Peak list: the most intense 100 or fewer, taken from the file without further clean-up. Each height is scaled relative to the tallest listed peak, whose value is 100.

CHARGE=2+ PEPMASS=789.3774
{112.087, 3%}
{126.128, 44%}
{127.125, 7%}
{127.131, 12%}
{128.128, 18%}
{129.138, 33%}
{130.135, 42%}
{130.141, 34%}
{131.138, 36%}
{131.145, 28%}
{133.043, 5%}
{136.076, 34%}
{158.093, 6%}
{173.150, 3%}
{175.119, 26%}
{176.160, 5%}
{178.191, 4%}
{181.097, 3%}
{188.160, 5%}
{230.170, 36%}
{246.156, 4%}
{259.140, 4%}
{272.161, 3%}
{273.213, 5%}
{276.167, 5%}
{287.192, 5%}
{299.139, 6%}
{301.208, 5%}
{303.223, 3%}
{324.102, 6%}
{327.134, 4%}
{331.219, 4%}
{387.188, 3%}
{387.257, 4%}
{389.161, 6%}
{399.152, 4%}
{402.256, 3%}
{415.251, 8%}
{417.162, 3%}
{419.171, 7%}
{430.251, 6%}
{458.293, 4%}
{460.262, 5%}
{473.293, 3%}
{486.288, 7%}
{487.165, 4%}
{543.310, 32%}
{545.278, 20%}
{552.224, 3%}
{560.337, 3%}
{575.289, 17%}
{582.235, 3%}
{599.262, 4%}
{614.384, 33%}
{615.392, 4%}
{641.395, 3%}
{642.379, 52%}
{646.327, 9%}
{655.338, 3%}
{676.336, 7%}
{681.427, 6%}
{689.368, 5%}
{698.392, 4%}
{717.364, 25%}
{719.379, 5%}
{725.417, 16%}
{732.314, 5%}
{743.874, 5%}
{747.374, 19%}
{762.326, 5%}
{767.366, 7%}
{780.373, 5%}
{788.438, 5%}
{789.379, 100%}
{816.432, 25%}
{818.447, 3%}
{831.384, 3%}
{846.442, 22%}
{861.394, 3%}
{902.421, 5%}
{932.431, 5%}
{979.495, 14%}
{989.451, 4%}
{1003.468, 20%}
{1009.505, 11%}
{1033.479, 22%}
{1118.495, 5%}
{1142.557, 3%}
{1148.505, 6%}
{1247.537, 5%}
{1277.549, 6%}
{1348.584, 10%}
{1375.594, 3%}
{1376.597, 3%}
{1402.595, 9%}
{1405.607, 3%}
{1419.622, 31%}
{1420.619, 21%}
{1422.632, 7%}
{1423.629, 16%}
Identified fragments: 112.087 [immonium R-NH3] | 126.128 [reporter ion] | 127.125 [reporter ion] | 127.131 [reporter ion] | 128.128 [reporter ion] | 129.138 [reporter ion] | 130.135 [reporter ion] | 130.141 [reporter ion] | 131.138 [reporter ion] | 131.145 [reporter ion] | 133.043 [immonium C(cam)] | 136.076 [immonium Y] | 158.093 [y1-NH3+] | 175.119 [y1+] | 230.170 [cleaved tag] | 246.156 [y2+] | 272.161 [int(TAV)] | 303.223 [a1+] | 331.219 [b1+] | 387.188 [int(DTAV)] | 389.161 [y3-NH3+] | 417.162 [int(EDTA)] | 460.262 [b2+] | 487.165 [int(YYC(cam))] | 552.224 [y4-NH3+] | 575.289 [b3+] | 676.336 [b4+] | 719.379 [a5+] | 732.314 [y5+] | 747.374 [b5+] | 780.373 [precursor-H2O++] | 789.379 [precursor++] | 818.447 [a6+] | 831.384 [y6+] | 846.442 [b6+] | 902.421 [y7+] | 1003.468 [y8+] | 1009.505 [b7+] | 1118.495 [y9+] | 1247.537 [y10+]
Peptide: (tmt)-TEDTAVYYC(cam)AR, high
Modifications: a TMT 6/10/11-plex tag on the N-terminus and carbamidomethylation on C9
Formula: C65[13C]4H105N16[15N]O23S
Intensity explained: 54%
Cleavages seen: 9 of 10
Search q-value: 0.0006
Source protein: Immunoglobulin heavy variable 3-72 (IGHV3-72, A0A0B4J1Y9)
Residues: 109-119

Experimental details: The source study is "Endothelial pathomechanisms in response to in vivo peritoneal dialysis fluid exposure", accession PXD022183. The sample analysed here came from Homo sapiens. The digest was prepared with trypsin. Mass spectrometer Q Exactive, fragmentation HCD.